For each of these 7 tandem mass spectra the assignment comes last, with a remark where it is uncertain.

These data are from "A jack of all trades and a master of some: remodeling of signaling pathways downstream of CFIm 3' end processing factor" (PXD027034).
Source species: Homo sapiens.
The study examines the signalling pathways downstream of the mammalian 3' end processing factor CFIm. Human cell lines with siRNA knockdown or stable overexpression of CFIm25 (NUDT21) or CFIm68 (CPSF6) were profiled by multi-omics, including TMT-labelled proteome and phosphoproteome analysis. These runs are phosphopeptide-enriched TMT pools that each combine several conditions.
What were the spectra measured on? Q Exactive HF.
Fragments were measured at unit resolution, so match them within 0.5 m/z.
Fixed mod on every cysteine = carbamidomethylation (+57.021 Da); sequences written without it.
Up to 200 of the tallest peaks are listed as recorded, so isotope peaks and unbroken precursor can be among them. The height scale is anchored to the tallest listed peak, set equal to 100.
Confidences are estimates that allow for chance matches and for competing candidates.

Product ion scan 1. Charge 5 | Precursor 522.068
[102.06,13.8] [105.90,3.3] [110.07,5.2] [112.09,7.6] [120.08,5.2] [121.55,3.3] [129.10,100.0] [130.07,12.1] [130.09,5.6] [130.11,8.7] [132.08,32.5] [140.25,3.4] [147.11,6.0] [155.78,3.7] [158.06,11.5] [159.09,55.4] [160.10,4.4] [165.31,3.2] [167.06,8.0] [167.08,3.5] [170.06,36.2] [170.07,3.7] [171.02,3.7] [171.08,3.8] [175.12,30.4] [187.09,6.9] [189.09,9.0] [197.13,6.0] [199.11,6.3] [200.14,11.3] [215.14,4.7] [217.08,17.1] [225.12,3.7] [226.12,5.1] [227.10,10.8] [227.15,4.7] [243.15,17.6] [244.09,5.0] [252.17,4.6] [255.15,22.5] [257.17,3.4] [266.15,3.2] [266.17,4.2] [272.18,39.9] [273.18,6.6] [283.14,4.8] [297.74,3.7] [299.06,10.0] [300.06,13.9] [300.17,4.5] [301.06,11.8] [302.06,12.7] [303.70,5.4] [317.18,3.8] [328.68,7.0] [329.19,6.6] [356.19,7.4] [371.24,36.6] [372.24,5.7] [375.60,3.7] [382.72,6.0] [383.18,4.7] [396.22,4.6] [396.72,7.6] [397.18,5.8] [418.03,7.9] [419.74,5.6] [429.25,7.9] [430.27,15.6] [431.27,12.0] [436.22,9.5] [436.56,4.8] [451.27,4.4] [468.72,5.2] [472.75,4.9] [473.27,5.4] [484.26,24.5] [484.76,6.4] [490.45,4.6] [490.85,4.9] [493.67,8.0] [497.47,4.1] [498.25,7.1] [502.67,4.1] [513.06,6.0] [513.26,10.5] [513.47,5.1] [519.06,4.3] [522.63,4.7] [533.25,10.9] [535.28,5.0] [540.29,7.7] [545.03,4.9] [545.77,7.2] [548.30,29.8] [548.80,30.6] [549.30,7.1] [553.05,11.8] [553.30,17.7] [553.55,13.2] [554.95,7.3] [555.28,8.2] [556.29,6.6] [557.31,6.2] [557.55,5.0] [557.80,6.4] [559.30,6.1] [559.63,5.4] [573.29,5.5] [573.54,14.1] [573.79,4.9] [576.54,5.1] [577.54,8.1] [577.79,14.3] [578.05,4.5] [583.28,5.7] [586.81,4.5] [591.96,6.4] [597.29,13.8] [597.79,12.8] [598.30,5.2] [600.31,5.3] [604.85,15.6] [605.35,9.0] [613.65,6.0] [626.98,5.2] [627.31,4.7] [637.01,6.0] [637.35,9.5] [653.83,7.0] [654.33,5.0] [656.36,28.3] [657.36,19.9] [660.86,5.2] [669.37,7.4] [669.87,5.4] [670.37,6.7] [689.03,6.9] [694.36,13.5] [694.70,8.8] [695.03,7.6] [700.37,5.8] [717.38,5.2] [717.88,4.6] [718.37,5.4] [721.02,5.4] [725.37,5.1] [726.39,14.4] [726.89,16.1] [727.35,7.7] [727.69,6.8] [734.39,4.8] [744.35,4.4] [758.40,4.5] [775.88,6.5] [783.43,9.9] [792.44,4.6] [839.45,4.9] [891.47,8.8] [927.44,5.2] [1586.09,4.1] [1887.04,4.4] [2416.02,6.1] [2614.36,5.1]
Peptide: no peptide assigned

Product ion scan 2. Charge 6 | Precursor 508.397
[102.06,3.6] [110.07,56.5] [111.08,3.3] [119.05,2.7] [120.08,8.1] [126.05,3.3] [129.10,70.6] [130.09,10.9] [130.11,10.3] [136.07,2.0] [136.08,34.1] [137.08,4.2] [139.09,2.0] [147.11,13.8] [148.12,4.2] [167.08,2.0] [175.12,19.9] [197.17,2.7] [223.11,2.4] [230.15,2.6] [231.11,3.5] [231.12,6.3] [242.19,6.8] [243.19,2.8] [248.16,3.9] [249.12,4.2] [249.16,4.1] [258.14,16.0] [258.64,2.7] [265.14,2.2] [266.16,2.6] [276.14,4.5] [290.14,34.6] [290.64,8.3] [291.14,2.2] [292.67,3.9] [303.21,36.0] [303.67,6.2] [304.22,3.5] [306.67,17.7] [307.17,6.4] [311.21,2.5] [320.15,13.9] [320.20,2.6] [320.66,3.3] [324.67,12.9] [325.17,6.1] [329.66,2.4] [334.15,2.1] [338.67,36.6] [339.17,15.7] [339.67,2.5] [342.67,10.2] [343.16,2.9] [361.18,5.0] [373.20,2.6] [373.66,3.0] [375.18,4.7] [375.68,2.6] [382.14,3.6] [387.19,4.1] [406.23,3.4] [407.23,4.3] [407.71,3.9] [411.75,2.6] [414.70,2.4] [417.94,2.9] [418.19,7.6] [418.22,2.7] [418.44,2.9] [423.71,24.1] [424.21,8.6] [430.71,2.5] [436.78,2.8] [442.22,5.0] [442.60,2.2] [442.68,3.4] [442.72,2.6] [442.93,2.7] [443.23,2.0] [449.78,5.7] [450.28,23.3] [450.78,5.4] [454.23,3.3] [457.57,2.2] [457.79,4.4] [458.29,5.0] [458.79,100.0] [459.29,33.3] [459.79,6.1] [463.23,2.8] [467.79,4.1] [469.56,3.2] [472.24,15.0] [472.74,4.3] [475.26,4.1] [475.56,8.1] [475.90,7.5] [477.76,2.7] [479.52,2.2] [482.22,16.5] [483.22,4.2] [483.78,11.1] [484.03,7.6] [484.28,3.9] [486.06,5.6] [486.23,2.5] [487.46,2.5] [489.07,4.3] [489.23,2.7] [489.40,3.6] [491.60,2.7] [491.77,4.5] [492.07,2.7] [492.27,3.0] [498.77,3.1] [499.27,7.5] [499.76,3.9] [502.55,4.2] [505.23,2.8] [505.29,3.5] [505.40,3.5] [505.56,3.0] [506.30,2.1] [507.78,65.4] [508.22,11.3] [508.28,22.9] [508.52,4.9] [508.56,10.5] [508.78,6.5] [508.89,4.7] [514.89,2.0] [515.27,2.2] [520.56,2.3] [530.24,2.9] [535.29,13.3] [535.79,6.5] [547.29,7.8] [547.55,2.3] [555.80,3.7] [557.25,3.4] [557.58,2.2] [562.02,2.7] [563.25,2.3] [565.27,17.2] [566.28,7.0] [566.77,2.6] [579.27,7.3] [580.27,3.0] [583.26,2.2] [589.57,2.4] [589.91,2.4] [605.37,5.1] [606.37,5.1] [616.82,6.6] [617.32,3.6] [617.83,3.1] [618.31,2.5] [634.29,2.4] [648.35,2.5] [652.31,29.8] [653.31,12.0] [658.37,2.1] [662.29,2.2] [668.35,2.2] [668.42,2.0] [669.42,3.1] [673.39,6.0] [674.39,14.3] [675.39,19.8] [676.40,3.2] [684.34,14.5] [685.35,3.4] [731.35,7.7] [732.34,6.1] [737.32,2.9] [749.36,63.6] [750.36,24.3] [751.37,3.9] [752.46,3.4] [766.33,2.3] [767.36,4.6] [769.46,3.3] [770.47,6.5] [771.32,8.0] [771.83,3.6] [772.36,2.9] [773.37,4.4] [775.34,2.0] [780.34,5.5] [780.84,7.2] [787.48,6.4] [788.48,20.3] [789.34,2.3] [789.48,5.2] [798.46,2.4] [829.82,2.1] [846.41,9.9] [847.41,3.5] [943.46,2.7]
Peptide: no peptide assigned

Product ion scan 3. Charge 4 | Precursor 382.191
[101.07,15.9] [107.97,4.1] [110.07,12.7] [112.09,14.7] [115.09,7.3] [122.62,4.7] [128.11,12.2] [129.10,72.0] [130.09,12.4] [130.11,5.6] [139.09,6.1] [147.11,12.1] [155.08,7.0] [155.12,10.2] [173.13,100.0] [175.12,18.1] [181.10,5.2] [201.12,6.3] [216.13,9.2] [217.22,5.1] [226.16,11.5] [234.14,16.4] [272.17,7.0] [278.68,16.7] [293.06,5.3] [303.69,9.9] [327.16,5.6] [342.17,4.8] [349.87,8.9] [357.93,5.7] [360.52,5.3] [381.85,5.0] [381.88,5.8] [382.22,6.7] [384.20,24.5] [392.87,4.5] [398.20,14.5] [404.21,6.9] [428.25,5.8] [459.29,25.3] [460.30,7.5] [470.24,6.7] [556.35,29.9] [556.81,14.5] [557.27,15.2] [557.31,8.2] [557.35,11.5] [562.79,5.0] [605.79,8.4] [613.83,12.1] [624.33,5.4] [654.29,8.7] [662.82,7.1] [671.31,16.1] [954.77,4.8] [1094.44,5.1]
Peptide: SLGGLRGSKGPS[Phospho]SDK
P(correct): 0.35
Alternatives: SLGGLRGS[Phospho]KGPSSDK (0.30); SLGGLRGSKGPSS[Phospho]DK (0.15); S[Phospho]LGGLRGSKGPSSDK (0.15)
These differ only in where the modification sits.
Fragment matches for the first candidate: 173.13 -> a(2), 129.10 -> y(1)-H2O, 556.35 -> a(6), 175.12 -> y(3)++, 101.07 -> b(2)++, 147.11 -> y(1), 654.29 -> y(13)-H2O++, 201.12 -> b(2), 428.25 -> b(5)

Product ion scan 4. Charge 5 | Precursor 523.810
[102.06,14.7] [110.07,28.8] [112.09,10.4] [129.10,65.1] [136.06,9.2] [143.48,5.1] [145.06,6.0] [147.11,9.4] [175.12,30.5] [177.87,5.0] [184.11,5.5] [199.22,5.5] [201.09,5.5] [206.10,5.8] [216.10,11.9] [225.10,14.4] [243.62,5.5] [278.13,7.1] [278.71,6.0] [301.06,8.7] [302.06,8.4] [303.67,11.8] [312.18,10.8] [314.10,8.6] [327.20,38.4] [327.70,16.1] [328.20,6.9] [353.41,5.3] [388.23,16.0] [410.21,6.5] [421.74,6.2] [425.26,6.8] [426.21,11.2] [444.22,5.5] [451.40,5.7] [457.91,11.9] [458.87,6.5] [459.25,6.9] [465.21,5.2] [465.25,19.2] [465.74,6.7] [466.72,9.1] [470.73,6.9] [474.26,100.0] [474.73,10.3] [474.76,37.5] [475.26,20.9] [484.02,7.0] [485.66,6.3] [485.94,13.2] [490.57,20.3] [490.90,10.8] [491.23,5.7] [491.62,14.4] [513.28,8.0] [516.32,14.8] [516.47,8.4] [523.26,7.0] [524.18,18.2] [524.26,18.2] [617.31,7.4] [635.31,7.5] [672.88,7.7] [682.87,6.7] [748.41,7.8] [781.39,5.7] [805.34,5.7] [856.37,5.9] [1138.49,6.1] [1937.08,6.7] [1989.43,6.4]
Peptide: no reliable match

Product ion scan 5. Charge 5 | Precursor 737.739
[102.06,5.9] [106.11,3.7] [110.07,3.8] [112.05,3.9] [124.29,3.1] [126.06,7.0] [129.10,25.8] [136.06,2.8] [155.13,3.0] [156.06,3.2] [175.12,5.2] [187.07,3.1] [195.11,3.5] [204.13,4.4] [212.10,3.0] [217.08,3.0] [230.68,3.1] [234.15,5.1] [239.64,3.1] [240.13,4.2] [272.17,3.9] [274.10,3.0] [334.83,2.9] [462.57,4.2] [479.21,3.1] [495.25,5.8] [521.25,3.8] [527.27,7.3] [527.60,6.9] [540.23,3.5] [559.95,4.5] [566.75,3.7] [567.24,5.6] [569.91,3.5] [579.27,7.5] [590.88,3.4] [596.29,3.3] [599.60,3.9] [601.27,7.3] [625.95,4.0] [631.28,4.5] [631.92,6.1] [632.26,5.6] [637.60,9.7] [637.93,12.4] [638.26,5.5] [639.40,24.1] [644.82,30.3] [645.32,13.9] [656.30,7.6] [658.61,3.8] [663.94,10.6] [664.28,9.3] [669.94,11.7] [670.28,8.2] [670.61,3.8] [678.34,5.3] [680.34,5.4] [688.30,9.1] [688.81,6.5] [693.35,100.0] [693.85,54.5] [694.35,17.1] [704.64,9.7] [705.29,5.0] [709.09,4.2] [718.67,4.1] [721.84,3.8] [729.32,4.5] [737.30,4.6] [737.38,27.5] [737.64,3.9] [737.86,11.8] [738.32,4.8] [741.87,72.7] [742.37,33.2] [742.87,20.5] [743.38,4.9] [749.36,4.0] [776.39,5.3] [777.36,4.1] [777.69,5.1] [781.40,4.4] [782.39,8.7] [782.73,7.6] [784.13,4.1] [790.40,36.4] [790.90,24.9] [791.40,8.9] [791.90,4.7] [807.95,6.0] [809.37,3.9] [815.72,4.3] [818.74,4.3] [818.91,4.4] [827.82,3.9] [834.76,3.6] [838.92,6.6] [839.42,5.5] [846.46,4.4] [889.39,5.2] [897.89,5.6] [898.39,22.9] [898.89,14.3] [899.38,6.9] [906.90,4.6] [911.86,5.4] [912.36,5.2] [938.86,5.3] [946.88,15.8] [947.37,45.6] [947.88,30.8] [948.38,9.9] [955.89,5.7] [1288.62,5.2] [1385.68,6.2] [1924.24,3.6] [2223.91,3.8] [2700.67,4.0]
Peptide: none found

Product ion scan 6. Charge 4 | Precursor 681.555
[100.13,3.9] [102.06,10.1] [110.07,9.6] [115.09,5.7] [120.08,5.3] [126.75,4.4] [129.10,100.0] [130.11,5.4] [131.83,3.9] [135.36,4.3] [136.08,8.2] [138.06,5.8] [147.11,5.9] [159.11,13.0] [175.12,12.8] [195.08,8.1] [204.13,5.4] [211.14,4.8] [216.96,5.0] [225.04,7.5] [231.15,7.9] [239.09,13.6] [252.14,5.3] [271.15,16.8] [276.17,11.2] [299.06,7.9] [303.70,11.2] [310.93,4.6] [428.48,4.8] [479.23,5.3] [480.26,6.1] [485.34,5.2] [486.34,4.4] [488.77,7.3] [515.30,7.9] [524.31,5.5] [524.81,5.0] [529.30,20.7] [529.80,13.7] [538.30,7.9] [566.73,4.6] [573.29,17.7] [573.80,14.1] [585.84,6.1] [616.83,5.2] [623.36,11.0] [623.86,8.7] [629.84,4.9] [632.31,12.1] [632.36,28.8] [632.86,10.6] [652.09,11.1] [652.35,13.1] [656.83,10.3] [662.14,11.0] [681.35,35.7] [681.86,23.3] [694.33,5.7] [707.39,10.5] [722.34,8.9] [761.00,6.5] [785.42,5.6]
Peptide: no peptide assigned

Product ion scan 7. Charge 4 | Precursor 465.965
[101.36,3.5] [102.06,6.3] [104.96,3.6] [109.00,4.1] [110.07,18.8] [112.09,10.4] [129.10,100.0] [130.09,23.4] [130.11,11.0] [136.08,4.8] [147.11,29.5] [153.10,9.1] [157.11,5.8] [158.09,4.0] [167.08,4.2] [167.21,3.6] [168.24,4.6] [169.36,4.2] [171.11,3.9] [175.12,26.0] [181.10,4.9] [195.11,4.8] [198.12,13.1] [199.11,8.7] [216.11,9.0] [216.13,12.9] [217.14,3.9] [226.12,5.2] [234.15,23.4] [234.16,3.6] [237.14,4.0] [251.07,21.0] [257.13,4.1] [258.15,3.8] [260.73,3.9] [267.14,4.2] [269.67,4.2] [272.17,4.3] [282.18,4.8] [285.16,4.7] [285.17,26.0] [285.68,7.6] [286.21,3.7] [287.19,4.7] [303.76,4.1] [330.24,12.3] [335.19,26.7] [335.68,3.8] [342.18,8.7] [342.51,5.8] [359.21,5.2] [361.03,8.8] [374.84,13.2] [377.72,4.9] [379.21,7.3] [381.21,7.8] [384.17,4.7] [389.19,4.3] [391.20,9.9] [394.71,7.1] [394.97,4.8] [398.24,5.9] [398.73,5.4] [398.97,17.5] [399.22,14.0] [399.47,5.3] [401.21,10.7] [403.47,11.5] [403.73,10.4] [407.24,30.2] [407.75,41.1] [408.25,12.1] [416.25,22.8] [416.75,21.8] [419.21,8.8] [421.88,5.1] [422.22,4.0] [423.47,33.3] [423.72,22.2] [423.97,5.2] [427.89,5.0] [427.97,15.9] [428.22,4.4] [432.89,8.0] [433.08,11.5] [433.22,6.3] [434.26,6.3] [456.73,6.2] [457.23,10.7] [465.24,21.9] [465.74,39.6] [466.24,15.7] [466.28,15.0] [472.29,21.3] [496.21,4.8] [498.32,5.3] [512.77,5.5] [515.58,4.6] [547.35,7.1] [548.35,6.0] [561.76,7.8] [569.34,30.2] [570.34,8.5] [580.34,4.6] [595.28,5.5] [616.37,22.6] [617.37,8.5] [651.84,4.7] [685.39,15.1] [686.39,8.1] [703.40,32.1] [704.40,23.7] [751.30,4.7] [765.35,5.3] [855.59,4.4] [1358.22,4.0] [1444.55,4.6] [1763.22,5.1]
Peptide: KM[Oxidation]KS[Phospho]S[Phospho]VLPKAS[Phospho]TLSK
P(correct): 0.40
Alternatives: KM[Oxidation]KS[Phospho]S[Phospho]VLPKAST[Phospho]LSK (0.30); KM[Oxidation]KS[Phospho]SVLPKAS[Phospho]T[Phospho]LSK (0.15); KM[Oxidation]KSS[Phospho]VLPKAS[Phospho]T[Phospho]LSK (0.15)
These differ only in where the modification sits.
From protein: PH-interacting protein (PHIP, Q8WWQ0)
Residues: 1588-1602
Fragment matches for the first candidate: 129.10 -> y(1)-H2O, 407.75 -> y(7)++, 147.11 -> y(1), 234.15 -> y(2), 416.25 -> b(10)+++, 216.13 -> y(2)-H2O, 330.24 -> y(3)-NH3, 419.21 -> b(6)++, 512.77 -> y(9)++, 765.35 -> b(13)-H3PO4++, 237.14 -> b(4)-H3PO4++